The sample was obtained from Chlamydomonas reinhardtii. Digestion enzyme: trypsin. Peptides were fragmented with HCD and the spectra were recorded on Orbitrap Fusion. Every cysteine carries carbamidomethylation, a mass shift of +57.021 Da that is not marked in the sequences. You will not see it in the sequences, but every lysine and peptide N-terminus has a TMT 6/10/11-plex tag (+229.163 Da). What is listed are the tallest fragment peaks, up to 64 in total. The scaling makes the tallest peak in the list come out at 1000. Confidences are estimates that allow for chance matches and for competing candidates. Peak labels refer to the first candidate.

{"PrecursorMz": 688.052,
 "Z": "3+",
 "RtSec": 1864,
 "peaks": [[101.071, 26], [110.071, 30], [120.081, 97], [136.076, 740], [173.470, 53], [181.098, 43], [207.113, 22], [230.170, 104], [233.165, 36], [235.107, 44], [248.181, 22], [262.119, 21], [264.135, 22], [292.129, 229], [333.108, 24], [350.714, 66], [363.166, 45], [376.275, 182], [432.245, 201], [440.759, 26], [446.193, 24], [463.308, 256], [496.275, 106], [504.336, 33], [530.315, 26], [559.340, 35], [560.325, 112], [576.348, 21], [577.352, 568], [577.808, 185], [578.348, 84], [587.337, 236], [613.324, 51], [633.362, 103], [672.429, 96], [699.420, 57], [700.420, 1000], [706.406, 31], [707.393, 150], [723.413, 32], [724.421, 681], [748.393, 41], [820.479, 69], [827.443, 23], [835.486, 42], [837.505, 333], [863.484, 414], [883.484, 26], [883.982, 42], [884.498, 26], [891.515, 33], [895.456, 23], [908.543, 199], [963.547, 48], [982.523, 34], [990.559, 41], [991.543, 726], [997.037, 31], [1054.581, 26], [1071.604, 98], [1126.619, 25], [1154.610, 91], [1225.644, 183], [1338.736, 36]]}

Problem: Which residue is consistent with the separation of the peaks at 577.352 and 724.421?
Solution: A difference of 147.069 is observed; it matches phenylalanine (F), residue mass 147.068.

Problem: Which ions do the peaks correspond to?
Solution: 101.071: Imm-Q, 120.081: Imm-F, 136.076: Imm-Y, 207.113: int. YA-CO, 230.170: tag ion, 235.107: int. YA, 262.119: int. FN, 264.135: int. YQ-CO, 292.129: int. YQ, 363.166: int. QYA, 376.275: y1, 463.308: y2, 530.315: b4, 559.340: y3-H2O, 560.325: y3-NH3, 577.352: y3, 587.337: b5, 672.429: a6, 700.420: b6, 706.406: y4-H2O, 707.393: y4-NH3, 724.421: y4, 820.479: y5-NH3, 835.486: a7, 837.505: y5, 863.484: b7, 891.515: y6-NH3, 908.543: y6, 963.547: a8, 991.543: b8, 1054.581: y7-NH3, 1071.604: y7, 1126.619: a9, 1154.610: b9, 1225.644: b10, 1338.736: b11

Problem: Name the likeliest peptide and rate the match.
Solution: VGGSGLYQYALFNSK, 99%

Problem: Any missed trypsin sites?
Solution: None.

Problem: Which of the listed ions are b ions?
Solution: b4, b5, b6, b7, b8, b9, b10 and b11.

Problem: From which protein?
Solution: Pherophorin domain-containing protein (CHLRE_07g330750v5, A0A2K3DJV6), residues 182 to 196.

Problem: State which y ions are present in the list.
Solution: y1, y2, y3, y4, y5, y6 and y7.